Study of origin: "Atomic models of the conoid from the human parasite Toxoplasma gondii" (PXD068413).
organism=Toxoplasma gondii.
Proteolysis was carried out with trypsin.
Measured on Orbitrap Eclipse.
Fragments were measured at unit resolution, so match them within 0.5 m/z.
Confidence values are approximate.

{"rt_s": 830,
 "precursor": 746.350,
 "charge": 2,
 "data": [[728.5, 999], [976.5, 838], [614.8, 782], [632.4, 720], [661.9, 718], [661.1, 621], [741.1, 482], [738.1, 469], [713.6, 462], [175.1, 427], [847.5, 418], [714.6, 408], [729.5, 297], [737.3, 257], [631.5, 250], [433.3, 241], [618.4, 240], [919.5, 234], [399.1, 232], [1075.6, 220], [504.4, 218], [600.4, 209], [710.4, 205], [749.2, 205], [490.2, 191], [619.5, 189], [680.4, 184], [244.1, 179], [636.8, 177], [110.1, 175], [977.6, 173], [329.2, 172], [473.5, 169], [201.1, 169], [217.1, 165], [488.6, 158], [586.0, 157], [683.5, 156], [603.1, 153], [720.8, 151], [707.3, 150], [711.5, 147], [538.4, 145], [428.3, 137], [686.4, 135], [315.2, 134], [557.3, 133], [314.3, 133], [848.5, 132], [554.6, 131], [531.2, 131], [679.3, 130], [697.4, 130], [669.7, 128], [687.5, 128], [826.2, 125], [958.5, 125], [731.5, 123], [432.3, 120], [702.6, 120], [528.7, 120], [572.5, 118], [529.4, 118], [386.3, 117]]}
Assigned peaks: y1 at 175.1, y4 at 504.4, y7 at 847.5, y8 at 976.5, y9 at 1075.6, y9(2+) at 538.4, y10(2+) at 603.1, b2 at 201.1, y8-H2O at 958.5, prec-H2O(2+) at 737.3, y7 13C at 848.5, y8 13C at 977.6
Candidate: EASEVEVEDSKNR
Confidence: 0.99
Formula: C59H98N18O27 | Theoretical neutral mass: 1490.6849 Da | Matched intensity: 20% | Backbone bonds with an ion: 7 of 12 | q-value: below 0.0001 | Protein: Uncharacterized protein (TGME49_263540, S8F898) | Protein positions: 840-852 | Species: Toxoplasma gondii | Precursor neutral mass: 1490.685 Da